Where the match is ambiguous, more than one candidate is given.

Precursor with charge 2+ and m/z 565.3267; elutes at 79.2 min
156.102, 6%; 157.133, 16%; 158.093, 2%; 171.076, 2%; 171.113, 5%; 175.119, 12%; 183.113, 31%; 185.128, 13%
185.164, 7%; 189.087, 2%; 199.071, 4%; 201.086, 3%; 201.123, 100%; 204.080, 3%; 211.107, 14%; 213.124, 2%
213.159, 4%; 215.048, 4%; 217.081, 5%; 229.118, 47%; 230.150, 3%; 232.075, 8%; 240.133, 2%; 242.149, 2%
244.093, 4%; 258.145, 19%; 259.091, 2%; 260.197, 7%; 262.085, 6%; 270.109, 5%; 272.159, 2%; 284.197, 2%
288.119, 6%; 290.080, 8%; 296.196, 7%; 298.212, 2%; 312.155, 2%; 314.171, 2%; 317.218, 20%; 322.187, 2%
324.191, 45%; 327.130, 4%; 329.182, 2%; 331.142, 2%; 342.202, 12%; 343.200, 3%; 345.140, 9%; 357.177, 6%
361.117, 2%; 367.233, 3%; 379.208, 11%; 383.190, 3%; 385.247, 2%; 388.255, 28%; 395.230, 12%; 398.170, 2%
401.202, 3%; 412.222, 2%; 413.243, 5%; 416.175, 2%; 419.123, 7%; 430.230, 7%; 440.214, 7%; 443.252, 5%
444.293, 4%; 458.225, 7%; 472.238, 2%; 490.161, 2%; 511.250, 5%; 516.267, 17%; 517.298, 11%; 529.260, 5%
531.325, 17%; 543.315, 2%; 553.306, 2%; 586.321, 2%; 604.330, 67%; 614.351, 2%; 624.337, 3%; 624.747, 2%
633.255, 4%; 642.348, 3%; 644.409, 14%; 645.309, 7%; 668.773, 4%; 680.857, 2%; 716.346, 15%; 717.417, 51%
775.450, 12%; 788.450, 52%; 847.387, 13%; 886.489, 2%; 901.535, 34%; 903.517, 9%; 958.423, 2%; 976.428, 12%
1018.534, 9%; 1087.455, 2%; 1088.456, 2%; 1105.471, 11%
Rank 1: EVLAISEAGLK, secure
Monoisotopic mass: 1128.6390 Da | Mass error: -0.2 ppm | Intensity explained: 61% | Bonds covered: 8 of 10 | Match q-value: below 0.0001 | Observed mass: 1128.639 Da | Order not fixed by the main ion series: E1-V2, L10-K11
Ion assignments:
260.197: y(2)
317.218: y(3)
388.255: y(4)
517.298: y(5)
604.330: y(6)
717.417: y(7)
788.450: y(8)
901.535: y(9)
229.118: b(2)
342.202: b(3)
413.243: b(4)
586.321: y(6)-H2O
211.107: b(2)-H2O
324.191: b(3)-H2O
395.230: b(4)-H2O
201.123: a(2)
385.247: a(4)
157.133: internal-LA-CO
171.113: internal-GL
185.128: internal-LA
185.164: internal-VL-CO
189.087: internal-SE-CO
199.071: internal-SE-H2O
201.086: internal-EA
213.159: internal-VL
217.081: internal-SE
242.149: internal-AGL
270.109: internal-SEA-H2O
272.159: internal-AIS
284.197: internal-VLA
288.119: internal-SEA
298.212: internal-LAI
345.140: internal-SEAG
401.202: internal-AISE
Likely also present: SGIVAC[+57.0215]EEMAEHGFR [z=3] - y(1) 175.119, b(3) 258.145, y(2) 322.187, y(3) 379.208, y(4) 516.267, y(5) 645.309, y(6) 716.346, y(7) 847.387, y(8) 976.428, y(9) 1105.471

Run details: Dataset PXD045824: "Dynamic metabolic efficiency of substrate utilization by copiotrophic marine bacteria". Organisms in this study: Alteromonas macleodii and Ruegeria pomeroyi DSS-3. Experimental condition: strain: DSS-3; material: cells; medium: glucose + acetate. The digest was prepared with trypsin. Spectra from Orbitrap Fusion.